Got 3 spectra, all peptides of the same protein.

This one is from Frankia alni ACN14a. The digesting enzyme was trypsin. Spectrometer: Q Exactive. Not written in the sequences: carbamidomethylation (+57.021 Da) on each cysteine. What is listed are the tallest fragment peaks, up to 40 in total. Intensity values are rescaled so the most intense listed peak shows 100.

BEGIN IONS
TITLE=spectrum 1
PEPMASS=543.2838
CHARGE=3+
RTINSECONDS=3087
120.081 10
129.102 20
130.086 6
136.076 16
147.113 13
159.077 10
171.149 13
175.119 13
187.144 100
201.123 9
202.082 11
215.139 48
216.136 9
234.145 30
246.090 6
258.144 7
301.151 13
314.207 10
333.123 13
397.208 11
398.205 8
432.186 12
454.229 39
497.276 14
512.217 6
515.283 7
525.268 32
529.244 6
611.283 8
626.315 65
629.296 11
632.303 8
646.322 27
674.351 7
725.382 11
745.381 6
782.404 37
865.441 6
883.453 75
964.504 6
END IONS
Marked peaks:
147.113,y1
234.145,y2
397.208,y3
454.229,y4
525.268,y5
626.315,y6
725.382,y7
782.404,y8
883.453,y9
215.139,b2
314.207,b3
515.283,b5
646.322,b6
129.102,y1-H2O
130.086,y1-NH3
216.136,y2-H2O
865.441,y9-H2O
964.504,y10-H2O
497.276,b5-H2O
629.296,b6-NH3
187.144,a2
159.077,internal-TG
201.123,internal-VT
202.082,internal-SN
246.090,internal-NM
258.144,internal-VTG
301.151,internal-VSN
333.123,internal-SNM
136.076,imm(Y)
Proposed peptide: TLVSNMVTGVTAGYSK - 0.99

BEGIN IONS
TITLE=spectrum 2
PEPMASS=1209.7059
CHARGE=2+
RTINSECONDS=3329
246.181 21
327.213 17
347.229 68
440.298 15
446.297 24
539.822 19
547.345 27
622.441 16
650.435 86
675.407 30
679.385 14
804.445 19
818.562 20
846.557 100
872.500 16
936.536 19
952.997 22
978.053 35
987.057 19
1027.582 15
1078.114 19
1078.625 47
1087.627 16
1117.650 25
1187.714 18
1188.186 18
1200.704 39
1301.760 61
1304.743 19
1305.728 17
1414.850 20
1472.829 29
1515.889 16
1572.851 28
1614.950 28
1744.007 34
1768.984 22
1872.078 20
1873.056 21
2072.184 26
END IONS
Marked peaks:
246.181,y2
347.229,y3
446.297,y4
547.345,y5
675.407,y7
804.445,y8
1117.650,y11
1572.851,y16
1768.984,y18
327.213,b3
440.298,b4
650.435,b6
846.557,b8
1301.760,b13
1414.850,b14
1515.889,b15
1614.950,b16
1744.007,b17
872.500,b17 2+
1872.078,b19
936.536,b19 2+
987.057,b20 2+
2072.184,b21
978.053,b20-H2O 2+
1027.582,b21-H2O 2+
1078.114,b22-H2O 2+
622.441,a6
818.562,a8
1200.704,precursor-H2O 2+
1078.625,b22-H2O 2+ isotope
Proposed peptide: IGRLPIPVPSGVDITVEGATVTVK - 0.99

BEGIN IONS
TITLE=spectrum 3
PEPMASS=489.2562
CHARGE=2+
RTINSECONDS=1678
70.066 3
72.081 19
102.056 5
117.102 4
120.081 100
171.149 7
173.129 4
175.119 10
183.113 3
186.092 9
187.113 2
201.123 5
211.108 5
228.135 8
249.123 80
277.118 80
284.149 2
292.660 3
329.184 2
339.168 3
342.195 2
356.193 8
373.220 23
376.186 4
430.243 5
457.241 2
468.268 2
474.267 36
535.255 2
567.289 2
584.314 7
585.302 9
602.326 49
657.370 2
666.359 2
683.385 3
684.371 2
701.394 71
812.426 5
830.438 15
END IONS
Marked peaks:
175.119,y1
373.220,y3
474.267,y4
602.326,y5
701.394,y6
830.438,y7
277.118,b2
376.186,b3
356.193,y3-NH3
457.241,y4-NH3
584.314,y5-H2O
585.302,y5-NH3
292.660,y5-H2O 2+
683.385,y6-H2O
684.371,y6-NH3
342.195,y6-H2O 2+
812.426,y7-H2O
249.123,a2
228.135,internal-VQ
329.184,internal-VQT
70.066,imm(P)
72.081,imm(V)
102.056,imm(E)
120.081,imm(F)
Proposed peptide: FEVQTPTR - 0.99

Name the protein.
Large ribosomal subunit protein uL6 (rplF, Q0RRQ6).

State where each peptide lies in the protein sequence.
IGRLPIPVPSGVDITVEGATVTVK (4-27), TLVSNMVTGVTAGYSK (70-85), FEVQTPTR (123-130).

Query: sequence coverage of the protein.
48 of the 178 residues, or 27%.